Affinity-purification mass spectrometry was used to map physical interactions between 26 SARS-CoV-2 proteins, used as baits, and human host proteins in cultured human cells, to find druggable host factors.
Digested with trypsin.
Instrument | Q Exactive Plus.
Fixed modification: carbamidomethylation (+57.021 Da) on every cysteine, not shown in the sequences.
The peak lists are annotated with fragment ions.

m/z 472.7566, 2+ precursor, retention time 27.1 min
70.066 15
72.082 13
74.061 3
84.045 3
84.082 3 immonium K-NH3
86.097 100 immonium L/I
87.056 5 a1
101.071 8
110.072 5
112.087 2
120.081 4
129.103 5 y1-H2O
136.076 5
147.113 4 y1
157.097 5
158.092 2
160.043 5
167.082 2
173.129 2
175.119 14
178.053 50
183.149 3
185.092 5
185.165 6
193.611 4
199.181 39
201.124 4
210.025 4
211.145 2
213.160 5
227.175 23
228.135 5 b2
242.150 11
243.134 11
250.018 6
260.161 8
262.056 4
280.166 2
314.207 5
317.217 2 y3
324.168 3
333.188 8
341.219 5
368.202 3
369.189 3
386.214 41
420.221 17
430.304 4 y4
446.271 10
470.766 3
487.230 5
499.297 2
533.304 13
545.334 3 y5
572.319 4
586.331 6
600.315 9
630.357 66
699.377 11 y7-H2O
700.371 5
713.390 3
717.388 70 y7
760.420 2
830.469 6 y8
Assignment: NLGDDILGK (high, 99%)
Modified residues: none | Theoretical neutral mass: 943.4975 Da | Precursor error: +1.3 ppm | Share of listed intensity explained: 31% | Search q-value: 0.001 | Precursor neutral mass: 943.499 Da